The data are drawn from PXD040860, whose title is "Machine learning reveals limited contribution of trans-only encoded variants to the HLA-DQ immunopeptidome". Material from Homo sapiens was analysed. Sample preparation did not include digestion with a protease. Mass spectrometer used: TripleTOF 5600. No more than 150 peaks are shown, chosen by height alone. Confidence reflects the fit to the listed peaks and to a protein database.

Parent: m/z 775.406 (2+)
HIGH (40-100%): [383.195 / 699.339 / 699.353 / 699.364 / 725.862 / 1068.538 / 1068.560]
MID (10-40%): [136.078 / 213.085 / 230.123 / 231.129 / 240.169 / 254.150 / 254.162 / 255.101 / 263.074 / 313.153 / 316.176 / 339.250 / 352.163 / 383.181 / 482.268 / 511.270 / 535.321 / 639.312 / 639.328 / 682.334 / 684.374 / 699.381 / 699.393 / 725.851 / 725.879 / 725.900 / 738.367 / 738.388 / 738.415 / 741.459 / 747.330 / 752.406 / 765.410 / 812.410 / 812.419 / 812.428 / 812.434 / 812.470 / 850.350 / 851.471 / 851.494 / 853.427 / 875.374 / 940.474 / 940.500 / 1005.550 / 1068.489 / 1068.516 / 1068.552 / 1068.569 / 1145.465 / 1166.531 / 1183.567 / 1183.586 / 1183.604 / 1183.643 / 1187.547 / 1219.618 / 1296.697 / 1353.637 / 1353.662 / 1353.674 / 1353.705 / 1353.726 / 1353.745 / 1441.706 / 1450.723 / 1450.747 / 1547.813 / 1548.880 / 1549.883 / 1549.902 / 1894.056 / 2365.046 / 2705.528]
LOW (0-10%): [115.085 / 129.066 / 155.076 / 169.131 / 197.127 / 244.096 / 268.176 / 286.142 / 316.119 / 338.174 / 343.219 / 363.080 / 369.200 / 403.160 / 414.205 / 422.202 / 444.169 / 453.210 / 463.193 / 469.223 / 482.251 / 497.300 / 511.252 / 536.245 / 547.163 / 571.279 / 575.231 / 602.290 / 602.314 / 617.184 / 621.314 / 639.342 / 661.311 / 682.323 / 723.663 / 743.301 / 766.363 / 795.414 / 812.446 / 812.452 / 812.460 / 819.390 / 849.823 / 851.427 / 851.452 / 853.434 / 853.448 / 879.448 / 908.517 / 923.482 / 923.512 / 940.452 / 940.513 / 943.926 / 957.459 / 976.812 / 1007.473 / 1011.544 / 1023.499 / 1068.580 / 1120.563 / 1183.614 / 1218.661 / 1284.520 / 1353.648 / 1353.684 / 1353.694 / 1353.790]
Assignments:
602.290 y5
699.339 y6
812.428 y7
940.474 y8
1011.544 y9
1068.538 y10
1183.567 y11
1353.674 y13
1450.723 y14
725.862 y14++
197.127 b2
254.150 b3
482.268 b5
738.388 b8
851.471 b9
1219.618 b12
129.066 y1-H2O
313.153 y3-H2O
682.334 y6-NH3
795.414 y7-NH3
923.482 y8-NH3
1166.531 y11-NH3
169.131 a2
244.096 internal DGA
286.142 internal GLD
383.195 internal PGLD
511.252 internal PGLDGA
Peptide candidates: {"VPGLDGAQIPRDPSQ": 0.99}
Modified residues: none
Intensity explained: 25%
Bond coverage: 11 of 14
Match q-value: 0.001
Observed mass: 1548.797 Da